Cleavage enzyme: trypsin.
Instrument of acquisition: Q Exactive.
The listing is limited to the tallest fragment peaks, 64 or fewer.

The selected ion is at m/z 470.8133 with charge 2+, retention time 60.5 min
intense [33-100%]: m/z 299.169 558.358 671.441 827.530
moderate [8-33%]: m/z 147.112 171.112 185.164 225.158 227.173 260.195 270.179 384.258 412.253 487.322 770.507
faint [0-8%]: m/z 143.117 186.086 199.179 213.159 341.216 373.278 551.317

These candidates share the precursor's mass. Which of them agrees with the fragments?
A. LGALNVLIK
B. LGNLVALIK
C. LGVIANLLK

Chosen: C (LGVIANLLK). Match counts for b and y ions: 6 for A, 6 for B and 10 for C.

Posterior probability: 99%
Interpreted peaks:
143.117 → a2
147.112 → y1
171.112 → b2
185.164 → internal VI-CO
186.086 → internal AN
199.179 → internal LL-CO
213.159 → internal VI
227.173 → internal LL
260.195 → y2
270.179 → b3
299.169 → internal IAN
341.216 → internal NLL
373.278 → y3
412.253 → internal IANL
487.322 → y4
551.317 → b6-NH3
558.358 → y5
671.441 → y6
770.507 → y7
827.530 → y8